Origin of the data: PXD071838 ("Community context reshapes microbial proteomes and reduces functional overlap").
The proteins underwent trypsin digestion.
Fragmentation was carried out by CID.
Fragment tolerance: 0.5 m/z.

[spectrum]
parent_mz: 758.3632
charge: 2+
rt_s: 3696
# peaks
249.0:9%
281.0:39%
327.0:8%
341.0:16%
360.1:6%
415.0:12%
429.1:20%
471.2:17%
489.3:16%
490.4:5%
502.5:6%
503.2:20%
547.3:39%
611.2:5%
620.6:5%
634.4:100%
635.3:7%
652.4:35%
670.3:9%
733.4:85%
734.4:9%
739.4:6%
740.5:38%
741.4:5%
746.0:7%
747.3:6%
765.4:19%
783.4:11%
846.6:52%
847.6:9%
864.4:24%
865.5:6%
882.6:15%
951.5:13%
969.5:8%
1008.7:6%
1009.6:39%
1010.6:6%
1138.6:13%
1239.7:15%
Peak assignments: 547.3 y5+ | 634.4 y6+ +S | 733.4 y7+ +V | 846.6 y8+ +I | 1009.6 y9+ +Y | 1138.6 y10+ +E | 1239.7 y11+ +T | 620.6 y11++ | 670.3 b5+ | 783.4 b6+ +I | 882.6 b7+ +V | 969.5 b8+ +S | 415.0 y8-H2O++ | 360.1 b3-H2O+ | 489.3 b4-H2O+ | 652.4 b5-H2O+ | 765.4 b6-H2O+ | 864.4 b7-H2O+ | 951.5 b8-H2O+ | 249.0 a2+ | 635.3 y6+ isotope | 734.4 y7+ isotope | 847.6 y8+ isotope | 1010.6 y9+ isotope
First choice: EFTEYIVSGDLDK
Assignment confidence: almost certain, 99%
Alternatives: none
Mods: none | Calculated mass: 1514.7141 Da | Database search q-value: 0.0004 | Organism: Butyrivibrio fibrisolvens | Measured neutral mass: 1514.712 Da | Order not shown by the fragments: E1-F2, G9-K13